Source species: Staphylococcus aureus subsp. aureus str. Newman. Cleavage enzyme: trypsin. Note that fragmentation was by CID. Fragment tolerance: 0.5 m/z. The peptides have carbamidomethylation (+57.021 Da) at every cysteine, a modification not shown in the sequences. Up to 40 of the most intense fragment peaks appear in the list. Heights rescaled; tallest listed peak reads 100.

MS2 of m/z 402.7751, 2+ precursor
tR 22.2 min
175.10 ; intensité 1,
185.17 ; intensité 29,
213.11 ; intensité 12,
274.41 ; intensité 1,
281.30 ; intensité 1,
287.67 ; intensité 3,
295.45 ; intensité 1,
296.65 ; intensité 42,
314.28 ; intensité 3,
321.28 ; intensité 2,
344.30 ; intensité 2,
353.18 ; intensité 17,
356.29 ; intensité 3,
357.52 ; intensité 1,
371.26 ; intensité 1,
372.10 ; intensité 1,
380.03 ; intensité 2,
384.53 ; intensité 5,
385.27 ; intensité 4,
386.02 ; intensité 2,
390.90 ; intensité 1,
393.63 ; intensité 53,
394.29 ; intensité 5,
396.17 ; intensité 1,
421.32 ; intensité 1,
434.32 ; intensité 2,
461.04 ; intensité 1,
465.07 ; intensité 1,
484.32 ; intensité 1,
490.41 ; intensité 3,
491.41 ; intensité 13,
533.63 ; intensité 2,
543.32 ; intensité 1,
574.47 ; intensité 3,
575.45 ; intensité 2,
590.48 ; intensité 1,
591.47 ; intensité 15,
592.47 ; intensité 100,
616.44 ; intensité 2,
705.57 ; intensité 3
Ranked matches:
- VITGLK(+8.01)R(+10.01) [0.99]
Modified residues: a heavy SILAC label on K6 and a heavy SILAC label on R7
Share of listed intensity explained: 80%
Bond coverage: 4 of 6
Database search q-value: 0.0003
Protein: Small ribosomal subunit protein uS8 (rpsH, A6QJ78)
Protein positions: 73-79
Organism: Staphylococcus aureus
Neutral mass: 803.536 Da
Order not fixed by the main ion series: G4-L5, K6-R7
Peak assignments:
592.47,y5
393.63,precursor-H2O++
296.65,y5++
185.17,y1 or a2
353.18,b4-H2O or y6++
491.41,y4
213.11,b2
574.47,y5-H2O
314.28,b3
705.57,y6
344.30,y6-H2O++
321.28,y2